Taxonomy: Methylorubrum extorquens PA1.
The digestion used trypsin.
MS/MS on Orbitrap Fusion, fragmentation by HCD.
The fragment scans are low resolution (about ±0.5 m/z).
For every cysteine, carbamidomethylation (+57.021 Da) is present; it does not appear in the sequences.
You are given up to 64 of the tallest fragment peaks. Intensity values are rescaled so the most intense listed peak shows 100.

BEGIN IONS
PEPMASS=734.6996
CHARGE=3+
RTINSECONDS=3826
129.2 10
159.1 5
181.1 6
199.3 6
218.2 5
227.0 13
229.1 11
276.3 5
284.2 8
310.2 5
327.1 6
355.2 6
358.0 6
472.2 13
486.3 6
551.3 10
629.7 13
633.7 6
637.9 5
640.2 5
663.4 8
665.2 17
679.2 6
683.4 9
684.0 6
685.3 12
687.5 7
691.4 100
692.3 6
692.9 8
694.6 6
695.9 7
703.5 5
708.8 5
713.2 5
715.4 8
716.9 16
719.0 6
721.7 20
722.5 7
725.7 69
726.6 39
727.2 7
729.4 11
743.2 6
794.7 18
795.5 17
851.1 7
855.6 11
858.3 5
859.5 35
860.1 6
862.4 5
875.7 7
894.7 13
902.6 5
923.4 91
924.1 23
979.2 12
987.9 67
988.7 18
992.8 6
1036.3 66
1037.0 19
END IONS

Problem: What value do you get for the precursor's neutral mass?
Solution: 2201.077 Da, where the mass equals 3 times (m/z − 1.00728).

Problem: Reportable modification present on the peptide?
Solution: No modification to report.

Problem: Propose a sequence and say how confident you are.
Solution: MPEGAQFIARPCAGEDILAR
Assignment confidence: 0.99

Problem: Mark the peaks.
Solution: y_19+++ (691.4), y_17++ (923.4), y_18++ (987.9), y_19++ (1036.3), y_13++ (721.7), y_14++ (794.7), y_12++ (665.2), y_16++ (894.7), y_4+ (472.2), y_11++ (629.7), b_18++ (979.2), b_2+ (229.1), y_10++ or b_10++ (551.3), b_13++ (715.4), b_3+ (358.0), b_7-H2O+ (743.2), b_5+ (486.3)

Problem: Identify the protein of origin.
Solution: Response regulator (BK022_14605, A0A1S1P836), residues 105 to 124.

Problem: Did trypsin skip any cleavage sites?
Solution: No.

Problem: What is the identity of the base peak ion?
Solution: The signal at m/z 691.4 corresponds to y_19+++, namely the last 19 residues (PEGAQFIARPCAGEDILAR), charge 3+.

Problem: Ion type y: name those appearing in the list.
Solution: y4, y11, y12, y13, y14, y16, y17, y18 and y19.